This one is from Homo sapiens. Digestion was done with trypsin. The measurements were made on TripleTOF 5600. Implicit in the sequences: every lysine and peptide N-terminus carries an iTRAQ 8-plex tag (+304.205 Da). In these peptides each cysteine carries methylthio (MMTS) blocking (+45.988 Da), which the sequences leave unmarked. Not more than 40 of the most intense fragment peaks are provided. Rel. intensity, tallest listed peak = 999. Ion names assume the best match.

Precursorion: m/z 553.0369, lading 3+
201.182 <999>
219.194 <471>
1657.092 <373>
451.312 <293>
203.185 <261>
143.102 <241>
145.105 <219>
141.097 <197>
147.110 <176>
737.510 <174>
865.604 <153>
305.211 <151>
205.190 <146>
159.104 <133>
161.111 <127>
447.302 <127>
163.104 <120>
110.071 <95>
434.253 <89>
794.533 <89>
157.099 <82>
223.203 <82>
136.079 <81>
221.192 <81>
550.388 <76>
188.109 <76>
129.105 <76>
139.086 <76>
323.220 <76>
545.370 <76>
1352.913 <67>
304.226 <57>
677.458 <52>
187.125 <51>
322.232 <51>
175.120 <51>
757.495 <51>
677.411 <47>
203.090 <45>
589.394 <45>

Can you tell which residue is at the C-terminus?
Lysine [K].

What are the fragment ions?
y1+ 451.312 | y2+ 550.388 | b1+ 737.510 | b2+ 794.533 | b3++ 447.302 | b5-H2O++ 545.370 | a3+ 865.604 | cleaved tag 305.211

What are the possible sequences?
1. KGVITVK (highly likely, 90%)

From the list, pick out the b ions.
b1, b2 and b3.